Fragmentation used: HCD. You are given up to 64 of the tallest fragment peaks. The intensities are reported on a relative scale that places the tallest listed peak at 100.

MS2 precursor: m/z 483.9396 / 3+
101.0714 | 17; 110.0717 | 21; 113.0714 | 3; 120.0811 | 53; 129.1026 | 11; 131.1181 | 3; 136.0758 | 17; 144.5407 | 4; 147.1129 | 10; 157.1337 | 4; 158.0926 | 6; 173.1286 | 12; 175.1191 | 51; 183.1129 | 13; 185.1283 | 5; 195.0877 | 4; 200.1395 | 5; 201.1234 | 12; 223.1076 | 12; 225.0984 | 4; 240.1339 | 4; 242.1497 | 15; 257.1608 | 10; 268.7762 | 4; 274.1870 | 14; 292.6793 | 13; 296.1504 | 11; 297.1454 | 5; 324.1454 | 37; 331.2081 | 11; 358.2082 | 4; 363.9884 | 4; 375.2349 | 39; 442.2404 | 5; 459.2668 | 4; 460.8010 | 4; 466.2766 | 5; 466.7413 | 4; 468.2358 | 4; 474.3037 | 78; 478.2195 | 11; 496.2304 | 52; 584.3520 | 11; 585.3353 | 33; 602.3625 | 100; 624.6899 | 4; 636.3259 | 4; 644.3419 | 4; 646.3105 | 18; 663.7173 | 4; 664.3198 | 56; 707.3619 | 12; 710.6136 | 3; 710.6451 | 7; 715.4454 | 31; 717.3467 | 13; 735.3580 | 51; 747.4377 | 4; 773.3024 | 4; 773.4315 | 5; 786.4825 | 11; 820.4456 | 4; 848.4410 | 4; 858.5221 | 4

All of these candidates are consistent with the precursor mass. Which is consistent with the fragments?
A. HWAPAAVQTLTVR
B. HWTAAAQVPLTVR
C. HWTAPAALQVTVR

The answer is HWTAPAALQVTVR, option C.

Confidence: 0.99
Annotation:
602.36	y5
474.30	y4
664.32	b6
496.23	b4
735.36	b7
175.12	y1
375.23	y3
324.15	b2
585.34	y5-17
715.45	y6
110.07	imm. H
646.31	b6-18
101.07	imm. Q
242.15	internal LQ
274.19	y2
292.68	y5-18^2+
183.11	internal VT-18
717.35	b7-18
707.36	a7
201.12	internal VT
173.13	internal VT-28
786.48	y7
584.35	y5-18
478.22	b4-18
296.15	a2
257.16	y2-17
158.09	y1-17
297.15	b5^2+
185.13	internal AL
636.33	a6
848.44	b8
358.21	y3-17
240.13	internal APA
468.24	a4
157.13	internal AL-28
820.45	a8